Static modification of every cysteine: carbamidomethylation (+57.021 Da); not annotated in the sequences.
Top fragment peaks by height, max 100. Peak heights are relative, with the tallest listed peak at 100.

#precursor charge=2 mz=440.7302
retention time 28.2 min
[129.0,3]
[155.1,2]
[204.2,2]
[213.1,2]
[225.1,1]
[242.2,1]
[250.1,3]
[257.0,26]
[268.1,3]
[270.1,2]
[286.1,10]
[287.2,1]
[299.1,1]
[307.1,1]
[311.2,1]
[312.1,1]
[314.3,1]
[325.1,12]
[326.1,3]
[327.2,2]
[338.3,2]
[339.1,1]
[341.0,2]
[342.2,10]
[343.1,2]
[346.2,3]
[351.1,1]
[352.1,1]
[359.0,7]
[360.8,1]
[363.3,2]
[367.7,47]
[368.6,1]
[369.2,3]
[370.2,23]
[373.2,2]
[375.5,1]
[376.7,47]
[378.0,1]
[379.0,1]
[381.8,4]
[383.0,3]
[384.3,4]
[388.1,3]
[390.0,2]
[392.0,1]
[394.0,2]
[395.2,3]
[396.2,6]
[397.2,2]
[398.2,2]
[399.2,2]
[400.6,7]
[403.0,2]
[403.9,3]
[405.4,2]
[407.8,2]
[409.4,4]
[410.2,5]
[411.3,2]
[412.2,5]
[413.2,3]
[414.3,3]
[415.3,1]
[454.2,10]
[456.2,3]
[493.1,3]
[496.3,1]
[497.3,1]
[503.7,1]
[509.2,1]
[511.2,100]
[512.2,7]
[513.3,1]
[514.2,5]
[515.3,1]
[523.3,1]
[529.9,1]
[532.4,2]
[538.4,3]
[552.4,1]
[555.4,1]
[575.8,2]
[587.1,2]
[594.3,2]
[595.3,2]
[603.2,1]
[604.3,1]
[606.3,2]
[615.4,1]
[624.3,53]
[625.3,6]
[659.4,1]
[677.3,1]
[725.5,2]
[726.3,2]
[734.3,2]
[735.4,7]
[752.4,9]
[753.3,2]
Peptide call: GAQIGSYGK (0.99)
Modifications: none | Molecular formula: C38H61N11O13 | Calculated mass: 879.4450 Da | Explained intensity: 66% | Cleavages seen: 7 of 8 | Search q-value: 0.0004 | Protein match: NADH oxidase (NOxase) (nox, Q601A3) | Taxon: Mesomycoplasma hyopneumoniae | Termini: one end was not made by the enzyme
Annotated peaks: 129.0 b2, 204.2 y2, 257.0 b3, 342.2 a4, 367.7 y7-H2O^2, 370.2 b4, 376.7 y7^2, 399.2 a5, 410.2 b5-NH3, 412.2 y8^2, 454.2 y4, 511.2 y5, 512.2 y5 iso1, 514.2 b6, 515.3 b6 iso1, 624.3 y6, 625.3 y6 iso1, 735.4 y7-NH3, 752.4 y7, 753.3 y7 iso1

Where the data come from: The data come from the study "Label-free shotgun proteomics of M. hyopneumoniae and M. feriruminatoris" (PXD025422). The study's record names Mesomycoplasma hyopneumoniae 232 and Mycoplasma feriruminatoris. Recorded for this sample: strain: 232; material: cells; medium: Hayflick medium without glucose with 0.5% sodium pyruvate; time: 48 h growth. Cleavage enzyme: trypsin. Spectra were recorded on LTQ Orbitrap Velos using CID fragmentation. Fragment masses are of low resolution, good to about 0.5 m/z.